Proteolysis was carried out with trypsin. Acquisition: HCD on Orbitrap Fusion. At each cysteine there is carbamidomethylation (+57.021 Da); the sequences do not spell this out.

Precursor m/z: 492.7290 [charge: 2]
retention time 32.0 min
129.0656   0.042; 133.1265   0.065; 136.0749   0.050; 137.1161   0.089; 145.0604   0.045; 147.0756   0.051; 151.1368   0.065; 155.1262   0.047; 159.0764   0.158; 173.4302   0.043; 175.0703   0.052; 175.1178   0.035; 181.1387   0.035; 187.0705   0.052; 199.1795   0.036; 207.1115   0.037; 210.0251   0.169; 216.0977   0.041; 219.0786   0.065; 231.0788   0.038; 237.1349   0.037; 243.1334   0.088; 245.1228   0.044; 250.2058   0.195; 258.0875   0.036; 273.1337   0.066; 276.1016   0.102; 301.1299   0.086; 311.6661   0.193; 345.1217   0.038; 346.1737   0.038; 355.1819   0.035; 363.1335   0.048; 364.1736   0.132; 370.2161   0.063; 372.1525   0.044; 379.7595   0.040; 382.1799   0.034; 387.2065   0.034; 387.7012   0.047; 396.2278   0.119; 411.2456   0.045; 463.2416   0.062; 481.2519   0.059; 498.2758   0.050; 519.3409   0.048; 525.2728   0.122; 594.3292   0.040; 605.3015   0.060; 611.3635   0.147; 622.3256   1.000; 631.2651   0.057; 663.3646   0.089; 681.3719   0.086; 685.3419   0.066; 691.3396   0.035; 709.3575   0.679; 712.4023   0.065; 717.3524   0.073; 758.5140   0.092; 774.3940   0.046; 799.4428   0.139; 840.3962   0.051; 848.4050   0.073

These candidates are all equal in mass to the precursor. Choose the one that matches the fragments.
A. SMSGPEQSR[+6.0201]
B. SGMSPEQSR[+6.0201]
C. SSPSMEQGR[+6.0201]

Result: B, SGMSPEQSR[+6.0201]. b and y ions matched in the spectrum: 7 for A, 11 for B and 2 for C.

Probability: 99%
Ions assigned: 181.1387: y1 | 396.2278: y3 | 525.2728: y4 | 622.3256: y5 | 311.6661: y5^2 | 709.3575: y6 | 355.1819: y6^2 | 840.3962: y7 | 145.0604: b2 | 276.1016: b3 | 363.1335: b4 | 605.3015: y5-NH3 | 691.3396: y6-H2O | 346.1737: y6-H2O^2 | 258.0875: b3-H2O | 345.1217: b4-H2O | 216.0977: QS internal | 219.0786: MS internal